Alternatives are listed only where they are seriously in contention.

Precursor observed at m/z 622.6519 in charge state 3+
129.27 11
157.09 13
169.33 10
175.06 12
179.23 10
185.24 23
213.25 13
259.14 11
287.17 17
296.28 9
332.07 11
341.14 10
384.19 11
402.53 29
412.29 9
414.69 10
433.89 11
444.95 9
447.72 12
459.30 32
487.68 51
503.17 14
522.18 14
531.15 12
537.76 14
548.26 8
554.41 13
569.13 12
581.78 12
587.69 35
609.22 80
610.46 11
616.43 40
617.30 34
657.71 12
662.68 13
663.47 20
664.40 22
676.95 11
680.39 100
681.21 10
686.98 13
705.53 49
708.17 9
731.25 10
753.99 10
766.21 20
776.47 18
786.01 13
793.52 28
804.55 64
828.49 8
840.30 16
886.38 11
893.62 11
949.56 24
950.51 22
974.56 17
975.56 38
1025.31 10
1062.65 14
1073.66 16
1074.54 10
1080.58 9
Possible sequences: {"HAMFFAVLGVIASSMER": 0.99}
Mods: none | Share of listed intensity explained: 46% | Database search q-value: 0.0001 | Residues whose order the peaks leave open: H1-A6, S14-E16
Assignments:
m/z 680.39: y6
m/z 609.22: y5
m/z 804.55: b7
m/z 487.68: b9^2
m/z 705.53: b6
m/z 459.30: b8^2
m/z 793.52: y7
m/z 949.56: y9
m/z 776.47: y7-17 or a7
m/z 974.56: b9
m/z 287.17: y2-17
m/z 1073.66: b10
m/z 537.76: b10^2
m/z 522.18: y4
m/z 1062.65: y10
m/z 175.06: y1
m/z 581.78: y11^2
m/z 1074.54: b10 13C
m/z 681.21: y6 13C

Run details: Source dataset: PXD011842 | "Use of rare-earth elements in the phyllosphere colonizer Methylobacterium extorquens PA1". This one is from Methylorubrum extorquens PA1. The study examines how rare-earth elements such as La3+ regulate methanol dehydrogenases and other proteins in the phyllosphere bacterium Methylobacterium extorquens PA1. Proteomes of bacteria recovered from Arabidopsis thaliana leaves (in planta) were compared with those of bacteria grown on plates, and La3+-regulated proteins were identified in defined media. Experimental condition: strain: PA1; material: bacterial cells. Enzyme: trypsin. Instrument and fragmentation method: Orbitrap Fusion, HCD. The fragment scans are low resolution (about ±0.5 m/z).